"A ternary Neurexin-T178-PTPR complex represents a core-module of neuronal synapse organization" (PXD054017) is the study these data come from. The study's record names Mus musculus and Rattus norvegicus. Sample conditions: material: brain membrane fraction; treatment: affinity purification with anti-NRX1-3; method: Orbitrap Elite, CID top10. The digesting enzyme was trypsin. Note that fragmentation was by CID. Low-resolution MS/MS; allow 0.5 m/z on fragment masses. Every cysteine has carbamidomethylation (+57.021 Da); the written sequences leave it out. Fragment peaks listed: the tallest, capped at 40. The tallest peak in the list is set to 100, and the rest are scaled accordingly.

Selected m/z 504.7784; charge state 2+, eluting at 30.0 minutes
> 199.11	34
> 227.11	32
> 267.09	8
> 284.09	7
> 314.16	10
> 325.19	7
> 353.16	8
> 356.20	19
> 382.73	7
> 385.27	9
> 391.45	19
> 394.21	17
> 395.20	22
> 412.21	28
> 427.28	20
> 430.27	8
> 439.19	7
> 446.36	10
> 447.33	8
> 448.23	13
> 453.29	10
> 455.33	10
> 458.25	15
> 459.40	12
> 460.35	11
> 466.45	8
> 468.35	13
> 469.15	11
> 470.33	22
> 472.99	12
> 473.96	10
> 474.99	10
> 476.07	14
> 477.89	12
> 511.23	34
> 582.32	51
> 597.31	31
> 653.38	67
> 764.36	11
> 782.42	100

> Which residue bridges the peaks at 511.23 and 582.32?
The gap is 71.09, which matches alanine (A), residue mass 71.04.

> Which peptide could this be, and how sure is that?
LLEAAVQQH (0.99)

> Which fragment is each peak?
199.11: a2
227.11: b2
267.09: y2-NH3
284.09: y2
356.20: b3
382.73: y7-H2O++
394.21: y3-H2O
395.20: y3-NH3
412.21: y3
427.28: b4
439.19: y8-H2O++
448.23: y8++
470.33: a5
511.23: y4
582.32: y5
597.31: b6
653.38: y6
764.36: y7-H2O
782.42: y7

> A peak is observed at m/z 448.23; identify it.
m/z 448.23 represents y8++, namely the last 8 residues (LEAAVQQH), charge 2+.